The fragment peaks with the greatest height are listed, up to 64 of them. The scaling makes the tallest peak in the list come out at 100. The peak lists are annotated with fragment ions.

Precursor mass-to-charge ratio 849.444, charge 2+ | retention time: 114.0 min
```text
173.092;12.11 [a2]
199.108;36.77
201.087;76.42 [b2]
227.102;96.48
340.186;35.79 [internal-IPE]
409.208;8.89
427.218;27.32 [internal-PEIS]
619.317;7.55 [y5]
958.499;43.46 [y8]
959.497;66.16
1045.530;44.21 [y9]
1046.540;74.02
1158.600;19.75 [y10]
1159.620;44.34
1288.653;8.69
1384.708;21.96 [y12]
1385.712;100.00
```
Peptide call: EAIPEISPEIAELMR (0.90)
Chemical formula: C74H124N18O25S
Theoretical neutral mass: 1696.8706 Da
Matched intensity: 40%
Protein match: FAD-binding protein (NMQ05_03100, A0ACD4B7N3)
Position in protein: 552-566
Measured neutral mass: 1696.873 Da
Order not fixed by the main ion series: E1-A2, P4-E5, P8-I10, A11-R15

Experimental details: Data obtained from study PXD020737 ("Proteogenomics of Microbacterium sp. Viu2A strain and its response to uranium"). Sample from Microbacterium sp. Recorded for this sample: strain: Viu2A. Proteins were digested with trypsin. MS instrument: Q Exactive HF.